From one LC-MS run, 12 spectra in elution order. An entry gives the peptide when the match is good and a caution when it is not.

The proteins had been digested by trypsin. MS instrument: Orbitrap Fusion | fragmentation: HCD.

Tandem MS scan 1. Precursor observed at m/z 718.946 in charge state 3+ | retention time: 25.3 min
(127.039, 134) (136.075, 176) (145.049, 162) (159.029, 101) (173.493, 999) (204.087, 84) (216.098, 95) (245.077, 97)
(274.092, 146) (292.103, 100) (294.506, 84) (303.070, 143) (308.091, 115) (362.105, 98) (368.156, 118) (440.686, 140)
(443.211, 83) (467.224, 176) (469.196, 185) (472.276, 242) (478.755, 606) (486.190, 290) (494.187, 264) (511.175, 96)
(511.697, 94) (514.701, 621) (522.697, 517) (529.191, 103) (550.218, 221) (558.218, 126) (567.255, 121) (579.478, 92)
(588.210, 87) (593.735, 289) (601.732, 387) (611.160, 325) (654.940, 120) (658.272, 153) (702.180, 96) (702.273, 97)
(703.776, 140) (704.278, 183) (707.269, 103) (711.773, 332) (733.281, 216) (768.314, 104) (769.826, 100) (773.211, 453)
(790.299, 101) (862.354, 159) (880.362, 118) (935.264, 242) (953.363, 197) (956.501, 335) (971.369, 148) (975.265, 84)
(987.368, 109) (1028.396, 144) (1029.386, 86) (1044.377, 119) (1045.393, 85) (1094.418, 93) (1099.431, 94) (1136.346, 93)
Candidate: EDSC[Carbamidomethyl]QLGYSAGPC[Carbamidomethyl]M[Dioxidation]GM[Oxidation]TSR
Assignment confidence: 90%
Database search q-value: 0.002
Taxon: Homo sapiens
Neutral mass: 2153.816 Da
Residues the ladder does not order: E1-D2, S3-Q5, P12-M14, G15-R19
What each peak is: 136.075 -> Imm-Y, 216.098 -> internal-SAG, 245.077 -> b2, 494.187 -> y8^2, 522.697 -> y9^2, 558.218 -> y10^2, 567.255 -> y5, 601.732 -> y11^2, 711.773 -> y13^2, 733.281 -> b6, 768.314 -> y14^2, 790.299 -> b7, 953.363 -> b8, 987.368 -> y8

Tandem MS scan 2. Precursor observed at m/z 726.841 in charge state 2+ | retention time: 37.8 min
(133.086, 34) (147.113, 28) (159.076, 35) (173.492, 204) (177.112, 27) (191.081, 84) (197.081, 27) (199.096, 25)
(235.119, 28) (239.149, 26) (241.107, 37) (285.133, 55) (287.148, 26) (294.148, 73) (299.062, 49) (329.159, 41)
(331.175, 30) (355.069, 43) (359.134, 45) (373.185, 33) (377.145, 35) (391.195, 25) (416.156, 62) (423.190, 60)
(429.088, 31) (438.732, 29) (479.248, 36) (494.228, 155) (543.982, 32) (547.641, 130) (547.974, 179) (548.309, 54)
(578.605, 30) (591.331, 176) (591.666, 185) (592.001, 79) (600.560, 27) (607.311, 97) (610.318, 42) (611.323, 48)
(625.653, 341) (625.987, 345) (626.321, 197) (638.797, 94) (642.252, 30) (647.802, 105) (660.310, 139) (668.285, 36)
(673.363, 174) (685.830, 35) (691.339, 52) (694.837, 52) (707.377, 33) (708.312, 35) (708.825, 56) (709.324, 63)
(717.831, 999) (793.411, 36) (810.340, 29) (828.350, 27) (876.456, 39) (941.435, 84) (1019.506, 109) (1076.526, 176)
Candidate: TGW[Dioxidation]GPESVIAEM[Oxidation]K
Assignment confidence: 90%
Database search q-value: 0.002
Neutral mass: 1451.667 Da
Residues the ladder does not order: T1-G2, P5-E6, S7-V8
What each peak is: 147.113 -> y1, 159.076 -> b2, 294.148 -> y2, 359.134 -> b3-H2O, 377.145 -> b3, 416.156 -> b4-H2O, 423.190 -> y3, 494.228 -> y4, 607.311 -> y5, 638.797 -> y11-H2O^2, 642.252 -> b6-H2O, 647.802 -> y11^2, 694.837 -> p-CH4SO^2, 717.831 -> p-H2O^2, 793.411 -> y7, 828.350 -> b8-H2O, 941.435 -> b9-H2O, 1019.506 -> y9, 1076.526 -> y10

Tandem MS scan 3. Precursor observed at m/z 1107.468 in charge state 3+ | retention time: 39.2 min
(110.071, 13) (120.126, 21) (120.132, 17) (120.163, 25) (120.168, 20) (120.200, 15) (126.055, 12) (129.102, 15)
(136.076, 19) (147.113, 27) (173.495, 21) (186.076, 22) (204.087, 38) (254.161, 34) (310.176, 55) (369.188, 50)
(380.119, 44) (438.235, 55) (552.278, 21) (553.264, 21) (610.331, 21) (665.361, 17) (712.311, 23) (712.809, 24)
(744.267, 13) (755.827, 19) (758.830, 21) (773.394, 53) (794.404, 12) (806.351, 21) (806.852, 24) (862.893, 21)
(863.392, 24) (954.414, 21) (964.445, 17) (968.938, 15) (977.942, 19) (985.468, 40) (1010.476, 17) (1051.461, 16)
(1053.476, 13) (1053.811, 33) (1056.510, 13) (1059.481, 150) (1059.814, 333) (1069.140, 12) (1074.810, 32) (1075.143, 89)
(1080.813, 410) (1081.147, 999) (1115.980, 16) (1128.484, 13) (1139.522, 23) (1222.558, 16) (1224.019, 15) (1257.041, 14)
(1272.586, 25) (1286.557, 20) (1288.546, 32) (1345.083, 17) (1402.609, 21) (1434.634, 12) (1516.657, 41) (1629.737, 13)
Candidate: unidentified
Neutral mass: 3319.382 Da

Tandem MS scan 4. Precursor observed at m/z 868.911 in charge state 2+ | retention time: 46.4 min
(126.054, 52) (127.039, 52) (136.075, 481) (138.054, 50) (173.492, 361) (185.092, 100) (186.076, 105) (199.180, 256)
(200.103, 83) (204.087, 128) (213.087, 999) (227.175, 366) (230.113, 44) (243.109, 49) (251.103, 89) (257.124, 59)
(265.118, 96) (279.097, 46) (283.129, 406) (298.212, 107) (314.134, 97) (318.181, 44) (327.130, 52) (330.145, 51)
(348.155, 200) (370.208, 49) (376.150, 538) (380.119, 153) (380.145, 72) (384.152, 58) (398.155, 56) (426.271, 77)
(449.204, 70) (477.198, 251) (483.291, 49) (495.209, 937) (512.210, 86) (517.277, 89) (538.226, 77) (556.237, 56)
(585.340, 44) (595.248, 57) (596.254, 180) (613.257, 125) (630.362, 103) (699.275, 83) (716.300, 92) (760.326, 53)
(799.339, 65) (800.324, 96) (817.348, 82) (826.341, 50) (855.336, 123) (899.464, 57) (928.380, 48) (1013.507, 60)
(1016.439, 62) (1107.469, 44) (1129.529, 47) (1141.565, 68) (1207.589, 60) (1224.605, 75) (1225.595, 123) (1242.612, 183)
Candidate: ILAQGFGPDNQTPDYT
Assignment confidence: 99%
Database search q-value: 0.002
Neutral mass: 1735.807 Da
Residues the ladder does not order: G7-D9, Y15-T16
What each peak is: 136.075 -> Imm-Y, 185.092 -> internal-PD-CO, 199.180 -> a2, 200.103 -> internal-AQ, 213.087 -> internal-PD, 227.175 -> b2, 230.113 -> internal-QT, 243.109 -> internal-NQ, 251.103 -> internal-DY-CO, 257.124 -> internal-AQG, 265.118 -> y2-H2O, 279.097 -> internal-DY, 283.129 -> y2, 298.212 -> b3, 314.134 -> internal-TPD, 327.130 -> internal-PDN, 370.208 -> internal-LAQG, 376.150 -> internal-PDY, 380.145 -> y3-H2O, 384.152 -> internal-GPDN, 398.155 -> y3, 426.271 -> b4, 477.198 -> y4-H2O, 483.291 -> b5, 495.209 -> y4, 556.237 -> internal-PDNQT, 596.254 -> y5, 630.362 -> b6, 899.464 -> b9, 1013.507 -> b10, 1107.469 -> y10, 1141.565 -> b11, 1224.605 -> b12-H2O, 1225.595 -> b12-NH3, 1242.612 -> b12

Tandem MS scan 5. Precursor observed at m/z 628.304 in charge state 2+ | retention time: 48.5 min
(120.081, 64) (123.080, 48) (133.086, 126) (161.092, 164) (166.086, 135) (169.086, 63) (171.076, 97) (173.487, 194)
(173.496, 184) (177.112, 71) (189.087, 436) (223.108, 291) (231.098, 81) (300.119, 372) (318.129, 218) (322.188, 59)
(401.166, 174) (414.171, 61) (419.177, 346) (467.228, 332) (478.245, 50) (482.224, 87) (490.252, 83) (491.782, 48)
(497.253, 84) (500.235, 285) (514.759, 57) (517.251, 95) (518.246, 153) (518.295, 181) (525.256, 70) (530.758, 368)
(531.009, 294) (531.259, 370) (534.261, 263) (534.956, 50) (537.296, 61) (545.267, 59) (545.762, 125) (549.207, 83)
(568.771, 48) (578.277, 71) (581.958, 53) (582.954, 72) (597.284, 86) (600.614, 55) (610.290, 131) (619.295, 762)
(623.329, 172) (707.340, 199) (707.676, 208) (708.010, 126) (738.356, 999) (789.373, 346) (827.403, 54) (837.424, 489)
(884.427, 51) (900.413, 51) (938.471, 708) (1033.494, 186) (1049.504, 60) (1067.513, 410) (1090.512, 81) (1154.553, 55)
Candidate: TSETVDRPFGF
Assignment confidence: 99%
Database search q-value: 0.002
Neutral mass: 1254.593 Da
Residues the ladder does not order: P8-F9
What each peak is: 120.081 -> Imm-F, 161.092 -> a2, 166.086 -> y1, 171.076 -> b2-H2O, 189.087 -> b2, 223.108 -> y2, 231.098 -> internal-ET, 300.119 -> b3-H2O, 318.129 -> b3, 401.166 -> b4-H2O, 419.177 -> b4, 467.228 -> y4, 490.252 -> a5, 500.235 -> b5-H2O, 517.251 -> b9^2, 518.246 -> b5, 525.256 -> y9-H2O^2, 534.261 -> y9^2, 545.762 -> b10^2, 568.771 -> y10-H2O^2, 619.295 -> p-H2O^2, 623.329 -> y5, 738.356 -> y6, 789.373 -> b7, 837.424 -> y7, 938.471 -> y8, 1033.494 -> b9, 1049.504 -> y9-H2O, 1067.513 -> y9, 1090.512 -> b10, 1154.553 -> y10

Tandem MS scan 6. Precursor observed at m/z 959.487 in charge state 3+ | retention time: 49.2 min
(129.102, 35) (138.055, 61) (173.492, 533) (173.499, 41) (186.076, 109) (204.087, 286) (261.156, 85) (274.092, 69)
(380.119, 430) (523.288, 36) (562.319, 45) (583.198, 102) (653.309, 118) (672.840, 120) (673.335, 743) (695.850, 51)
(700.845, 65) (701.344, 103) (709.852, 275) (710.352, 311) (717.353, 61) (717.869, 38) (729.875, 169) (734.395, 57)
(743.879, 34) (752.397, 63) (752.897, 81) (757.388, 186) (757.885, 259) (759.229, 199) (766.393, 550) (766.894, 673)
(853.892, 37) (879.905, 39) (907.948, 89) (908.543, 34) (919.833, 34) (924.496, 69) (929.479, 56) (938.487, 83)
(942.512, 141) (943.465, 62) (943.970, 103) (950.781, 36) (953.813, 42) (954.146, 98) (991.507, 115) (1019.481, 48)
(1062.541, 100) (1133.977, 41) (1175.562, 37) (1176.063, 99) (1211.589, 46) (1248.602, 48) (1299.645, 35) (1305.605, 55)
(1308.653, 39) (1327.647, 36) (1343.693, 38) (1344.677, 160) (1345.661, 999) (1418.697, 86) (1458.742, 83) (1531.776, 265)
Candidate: TKNGDSGM[Oxidation]LVNTALLPDAANSN[Deamidated]ITSIGGK
Assignment confidence: 45%
Also possible: TKNGDSGM[Oxidation]LVNTALLPDAAN[Deamidated]SNITSIGGK 40%
Neutral mass: 2875.439 Da
What each peak is (best match): 129.102 -> y1-H2O, 261.156 -> y3, 562.319 -> y6, 653.309 -> b13^2, 673.335 -> y14^2, 700.845 -> b14-H2O^2, 701.344 -> b14-NH3^2, 709.852 -> b14^2, 710.352 -> b14^2 M+1, 729.875 -> y15^2, 757.388 -> b15-H2O^2, 757.885 -> b15-NH3^2, 766.393 -> b15^2, 766.894 -> b15^2 M+1, 907.948 -> b18^2, 929.479 -> y19^2, 943.465 -> b19^2, 943.970 -> b19^2 M+1, 953.813 -> p-NH3^3, 954.146 -> p-NH3^3 M+1, 991.507 -> y10, 1019.481 -> b10, 1062.541 -> y11, 1248.602 -> y13, 1299.645 -> b26-H2O^2, 1305.605 -> b13, 1308.653 -> b26^2, 1327.647 -> y14-H2O, 1345.661 -> y14, 1418.697 -> b14, 1458.742 -> y15, 1531.776 -> b15

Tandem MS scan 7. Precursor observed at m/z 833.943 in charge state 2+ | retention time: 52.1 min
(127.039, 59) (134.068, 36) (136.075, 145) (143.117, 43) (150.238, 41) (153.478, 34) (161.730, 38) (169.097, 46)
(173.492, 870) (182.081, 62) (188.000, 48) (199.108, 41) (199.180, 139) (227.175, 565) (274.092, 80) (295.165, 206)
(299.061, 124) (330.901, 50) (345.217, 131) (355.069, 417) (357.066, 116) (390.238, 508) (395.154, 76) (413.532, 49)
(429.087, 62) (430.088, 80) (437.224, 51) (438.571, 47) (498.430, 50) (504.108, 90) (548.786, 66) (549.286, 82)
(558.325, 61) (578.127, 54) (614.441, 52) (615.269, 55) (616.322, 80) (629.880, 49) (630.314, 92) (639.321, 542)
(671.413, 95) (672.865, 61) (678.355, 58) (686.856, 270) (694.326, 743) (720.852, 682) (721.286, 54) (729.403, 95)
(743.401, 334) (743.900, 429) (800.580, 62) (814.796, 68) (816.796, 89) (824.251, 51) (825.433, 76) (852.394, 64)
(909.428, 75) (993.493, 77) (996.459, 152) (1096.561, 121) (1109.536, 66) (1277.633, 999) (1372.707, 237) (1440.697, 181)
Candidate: ILYPALSAKGDDGALY
Assignment confidence: 90%
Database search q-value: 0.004
Neutral mass: 1665.871 Da
Residues the ladder does not order: P4-A5, A8-A14
What each peak is: 136.075 -> Imm-Y, 169.097 -> internal-PA, 182.081 -> y1, 199.180 -> a2, 227.175 -> b2, 295.165 -> y2, 390.238 -> b3, 558.325 -> b5, 630.314 -> y13-H2O^2, 639.321 -> y13^2, 671.413 -> b6, 686.856 -> b14^2, 720.852 -> y14^2, 743.401 -> b15^2, 743.900 -> b15^2 M+1, 909.428 -> y9, 996.459 -> y10, 1109.536 -> y11, 1277.633 -> y13, 1372.707 -> b14, 1440.697 -> y14

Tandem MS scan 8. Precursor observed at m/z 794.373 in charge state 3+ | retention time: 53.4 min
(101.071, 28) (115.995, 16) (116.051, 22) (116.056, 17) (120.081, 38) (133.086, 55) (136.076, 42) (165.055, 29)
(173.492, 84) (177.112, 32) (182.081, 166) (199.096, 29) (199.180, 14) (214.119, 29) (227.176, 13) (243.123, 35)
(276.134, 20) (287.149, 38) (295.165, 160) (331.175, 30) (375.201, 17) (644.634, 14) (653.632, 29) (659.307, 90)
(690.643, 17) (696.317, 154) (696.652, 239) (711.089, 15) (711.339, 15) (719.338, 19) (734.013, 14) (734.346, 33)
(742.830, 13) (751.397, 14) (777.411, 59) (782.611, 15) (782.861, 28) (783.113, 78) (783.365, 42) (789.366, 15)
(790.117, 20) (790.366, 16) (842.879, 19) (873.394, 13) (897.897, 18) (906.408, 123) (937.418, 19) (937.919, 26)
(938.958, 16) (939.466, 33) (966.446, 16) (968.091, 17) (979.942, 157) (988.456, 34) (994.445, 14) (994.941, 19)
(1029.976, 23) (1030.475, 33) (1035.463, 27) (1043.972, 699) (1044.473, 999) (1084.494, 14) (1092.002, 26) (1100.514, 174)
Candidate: VNEYSFLNHQHQDAGAFQIY
Assignment confidence: 85%
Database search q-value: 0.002
Neutral mass: 2380.097 Da
Residues the ladder does not order: V1-N2, E3-A16
What each peak is: 101.071 -> Imm-Q, 120.081 -> Imm-F, 136.076 -> Imm-Y, 182.081 -> y1, 214.119 -> b2, 276.134 -> internal-GAF, 295.165 -> y2, 375.201 -> internal-FLN, 897.897 -> b16-NH3^2, 906.408 -> b16^2, 979.942 -> b17^2, 1035.463 -> b18-NH3^2, 1043.972 -> b18^2, 1044.473 -> b18^2 M+1, 1084.494 -> y18^2, 1092.002 -> b19-NH3^2, 1100.514 -> b19^2

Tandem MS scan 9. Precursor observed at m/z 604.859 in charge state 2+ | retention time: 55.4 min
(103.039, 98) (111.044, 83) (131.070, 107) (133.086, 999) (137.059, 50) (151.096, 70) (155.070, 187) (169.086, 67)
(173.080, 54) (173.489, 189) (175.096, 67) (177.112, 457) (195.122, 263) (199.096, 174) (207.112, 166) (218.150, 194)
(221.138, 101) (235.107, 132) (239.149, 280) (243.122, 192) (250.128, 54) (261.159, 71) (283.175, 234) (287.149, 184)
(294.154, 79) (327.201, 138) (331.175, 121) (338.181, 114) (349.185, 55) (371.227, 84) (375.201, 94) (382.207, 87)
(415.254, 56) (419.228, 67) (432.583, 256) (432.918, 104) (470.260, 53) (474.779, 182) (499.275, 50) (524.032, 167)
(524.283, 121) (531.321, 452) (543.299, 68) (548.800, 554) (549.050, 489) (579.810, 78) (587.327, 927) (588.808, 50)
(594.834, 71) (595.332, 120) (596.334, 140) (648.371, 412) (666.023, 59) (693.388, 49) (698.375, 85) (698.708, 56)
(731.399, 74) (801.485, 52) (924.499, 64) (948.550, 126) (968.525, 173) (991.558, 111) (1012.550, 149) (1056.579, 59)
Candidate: FLFLNLKDAK
Assignment confidence: 40%
Neutral mass: 1207.703 Da
What each peak is: 218.150 -> y2, 261.159 -> b2, 474.779 -> y8^2, 531.321 -> y9^2, 801.485 -> y7, 948.550 -> y8, 991.558 -> b8

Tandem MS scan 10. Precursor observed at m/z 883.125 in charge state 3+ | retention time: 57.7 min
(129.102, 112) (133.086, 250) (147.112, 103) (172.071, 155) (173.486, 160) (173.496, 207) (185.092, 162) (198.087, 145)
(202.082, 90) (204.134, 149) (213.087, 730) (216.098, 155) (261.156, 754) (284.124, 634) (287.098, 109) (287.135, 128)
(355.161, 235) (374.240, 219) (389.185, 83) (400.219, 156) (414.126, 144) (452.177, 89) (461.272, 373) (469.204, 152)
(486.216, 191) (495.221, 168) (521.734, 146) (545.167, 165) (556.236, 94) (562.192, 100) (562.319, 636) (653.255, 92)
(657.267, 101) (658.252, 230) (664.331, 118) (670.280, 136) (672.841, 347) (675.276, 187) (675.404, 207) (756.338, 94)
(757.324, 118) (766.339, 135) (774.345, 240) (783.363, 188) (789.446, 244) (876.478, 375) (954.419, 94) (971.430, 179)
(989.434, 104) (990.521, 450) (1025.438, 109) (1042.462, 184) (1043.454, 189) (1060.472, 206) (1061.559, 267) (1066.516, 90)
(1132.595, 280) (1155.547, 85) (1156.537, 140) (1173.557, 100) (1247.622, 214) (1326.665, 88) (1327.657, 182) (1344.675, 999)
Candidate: LHHTQNVERDPSVLYQYQPHGK picked at isotope +1
Assignment confidence: 35%
Neutral mass: 2646.353 Da (M+1 peak)
What each peak is: 129.102 -> y1-H2O, 147.112 -> y1, 204.134 -> y2, 664.331 -> b11^2, 1327.657 -> b11

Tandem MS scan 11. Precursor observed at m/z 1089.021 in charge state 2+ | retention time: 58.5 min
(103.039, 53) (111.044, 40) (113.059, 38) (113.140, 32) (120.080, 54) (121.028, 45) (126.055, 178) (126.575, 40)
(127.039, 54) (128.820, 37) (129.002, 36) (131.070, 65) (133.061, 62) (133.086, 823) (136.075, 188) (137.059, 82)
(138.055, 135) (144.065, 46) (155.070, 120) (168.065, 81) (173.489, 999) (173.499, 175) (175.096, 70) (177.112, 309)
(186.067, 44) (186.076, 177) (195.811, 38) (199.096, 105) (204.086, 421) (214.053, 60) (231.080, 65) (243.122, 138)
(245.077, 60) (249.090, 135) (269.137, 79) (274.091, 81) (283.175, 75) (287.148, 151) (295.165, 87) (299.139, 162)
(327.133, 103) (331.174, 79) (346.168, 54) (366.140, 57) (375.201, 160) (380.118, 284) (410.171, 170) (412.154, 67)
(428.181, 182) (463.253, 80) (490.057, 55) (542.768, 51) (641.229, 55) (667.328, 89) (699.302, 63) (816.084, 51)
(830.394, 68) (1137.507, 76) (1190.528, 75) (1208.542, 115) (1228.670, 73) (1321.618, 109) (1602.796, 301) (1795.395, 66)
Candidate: YYTM[Oxidation]PALLAGSYYKDEYL
Assignment confidence: 90%
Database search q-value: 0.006
Neutral mass: 2176.027 Da
Residues the ladder does not order: P5-L7, G10-Y12, K14-E16, Y17-L18
What each peak is: 136.075 -> Imm-Y, 295.165 -> y2, 299.139 -> a2, 327.133 -> b2, 410.171 -> b3-H2O, 412.154 -> internal-YTM[Oxidation], 428.181 -> b3, 667.328 -> y5, 830.394 -> y6, 1137.507 -> y9, 1190.528 -> y10-H2O, 1208.542 -> y10, 1321.618 -> y11, 1602.796 -> y14

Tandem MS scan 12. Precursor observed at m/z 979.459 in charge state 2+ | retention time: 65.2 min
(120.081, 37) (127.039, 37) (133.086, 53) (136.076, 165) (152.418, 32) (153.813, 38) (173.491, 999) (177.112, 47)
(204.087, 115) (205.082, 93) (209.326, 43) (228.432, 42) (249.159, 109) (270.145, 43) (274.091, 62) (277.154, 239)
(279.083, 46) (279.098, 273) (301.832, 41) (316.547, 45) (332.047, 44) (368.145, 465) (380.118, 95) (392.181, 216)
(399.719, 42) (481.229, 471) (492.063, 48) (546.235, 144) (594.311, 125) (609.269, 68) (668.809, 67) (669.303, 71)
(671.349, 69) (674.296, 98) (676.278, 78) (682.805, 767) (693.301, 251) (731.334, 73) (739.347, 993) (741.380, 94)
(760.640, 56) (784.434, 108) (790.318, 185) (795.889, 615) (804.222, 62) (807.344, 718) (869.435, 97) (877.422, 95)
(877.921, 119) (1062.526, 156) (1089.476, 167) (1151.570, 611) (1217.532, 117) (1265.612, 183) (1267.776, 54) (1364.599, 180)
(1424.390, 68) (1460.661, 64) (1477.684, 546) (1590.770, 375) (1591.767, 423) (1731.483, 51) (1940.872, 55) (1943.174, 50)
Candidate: M[Oxidation]GAGNVFNPGQQFILYDA
Assignment confidence: 99%
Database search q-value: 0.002
Neutral mass: 1956.903 Da
Residues the ladder does not order: M1-V6, P9-Q11, D17-A18
What each peak is: 120.081 -> Imm-F, 136.076 -> Imm-Y, 205.082 -> y2, 249.159 -> internal-LY-CO, 277.154 -> internal-LY, 279.098 -> internal-YD, 368.145 -> y3, 392.181 -> internal-LYD, 481.229 -> y4, 546.235 -> b6, 594.311 -> y5, 671.349 -> internal-PGQQFI, 676.278 -> b7-NH3, 693.301 -> b7, 741.380 -> y6, 790.318 -> b8-NH3, 807.344 -> b8, 869.435 -> y7, 1089.476 -> b11, 1151.570 -> y10, 1217.532 -> b12, 1265.612 -> y11, 1364.599 -> b13, 1460.661 -> b14-NH3, 1477.684 -> b14, 1590.770 -> b15, 1591.767 -> b15 M+1